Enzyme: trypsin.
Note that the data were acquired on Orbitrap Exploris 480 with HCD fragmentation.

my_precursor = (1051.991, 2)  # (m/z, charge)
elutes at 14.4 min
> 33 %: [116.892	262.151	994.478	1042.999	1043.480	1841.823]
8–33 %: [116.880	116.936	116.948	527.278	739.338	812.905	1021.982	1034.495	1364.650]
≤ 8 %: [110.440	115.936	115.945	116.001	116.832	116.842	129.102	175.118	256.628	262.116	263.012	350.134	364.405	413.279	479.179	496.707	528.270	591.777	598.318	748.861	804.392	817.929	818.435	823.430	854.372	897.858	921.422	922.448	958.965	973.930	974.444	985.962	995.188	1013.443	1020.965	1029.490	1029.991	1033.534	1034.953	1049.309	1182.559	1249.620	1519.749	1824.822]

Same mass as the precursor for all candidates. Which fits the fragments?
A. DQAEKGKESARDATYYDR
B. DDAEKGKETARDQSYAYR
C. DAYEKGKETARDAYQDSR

Candidate C.

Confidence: firm
Marked peaks: 175.12 -> y1, 262.15 -> y2, 350.13 -> b3, 479.18 -> b4, 591.78 -> y10++, 739.34 -> y6, 748.86 -> y13++, 804.39 -> y14-NH3++, 812.91 -> y14++, 854.37 -> y7, 921.42 -> b8, 958.97 -> y16++, 985.96 -> y17-NH3++, 994.48 -> y17++, 1043.00 -> precursor-H2O++, 1043.48 -> precursor-NH3++, 1182.56 -> y10, 1249.62 -> b11, 1364.65 -> b12, 1824.82 -> b16-NH3, 1841.82 -> b16